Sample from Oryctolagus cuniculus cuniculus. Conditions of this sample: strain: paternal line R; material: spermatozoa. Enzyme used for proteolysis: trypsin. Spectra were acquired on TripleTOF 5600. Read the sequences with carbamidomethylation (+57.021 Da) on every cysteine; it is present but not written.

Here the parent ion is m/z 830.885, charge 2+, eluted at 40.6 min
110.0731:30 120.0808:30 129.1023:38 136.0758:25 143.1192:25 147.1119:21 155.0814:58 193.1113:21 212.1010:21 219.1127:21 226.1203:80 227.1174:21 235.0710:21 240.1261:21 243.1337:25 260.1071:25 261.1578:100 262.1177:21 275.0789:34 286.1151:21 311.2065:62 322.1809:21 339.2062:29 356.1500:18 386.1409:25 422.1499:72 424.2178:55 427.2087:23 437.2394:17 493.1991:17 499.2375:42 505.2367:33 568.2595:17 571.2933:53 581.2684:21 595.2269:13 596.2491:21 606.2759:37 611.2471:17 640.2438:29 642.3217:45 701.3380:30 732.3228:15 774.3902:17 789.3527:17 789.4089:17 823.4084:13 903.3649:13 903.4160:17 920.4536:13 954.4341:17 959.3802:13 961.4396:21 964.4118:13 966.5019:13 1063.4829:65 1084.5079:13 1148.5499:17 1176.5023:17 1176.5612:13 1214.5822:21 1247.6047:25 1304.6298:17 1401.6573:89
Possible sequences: {"VCPGALCNFAFYGGK": "almost certain, 99%"}
Mods: only the fixed ones
Share of listed intensity explained: 47%
Bonds covered: 11 of 14
Protein match: Choline transporter-like protein (SLC44A5, A0A5F9C2E5)
Residues: 435-449
Order not fixed by the main ion series: V1-C2, C7-N8
Interpreted peaks: Imm-F at 120.08; y(1)-H2O+ at 129.10; Imm-Y at 136.08; y(1)+ at 147.11; int PGA at 226.12; b(2)+ at 260.11; y(3)+ at 261.16; int PGAL at 339.21; int CNF at 422.15; y(4)+ at 424.22; int PGALC at 499.24; y(5)+ at 571.29; y(6)+ at 642.32; y(13)++ at 701.34; y(7)+ at 789.41; y(9)+ at 1063.48; y(10)+ at 1176.56; y(11)+ at 1247.60; y(12)+ at 1304.63; y(13)+ at 1401.66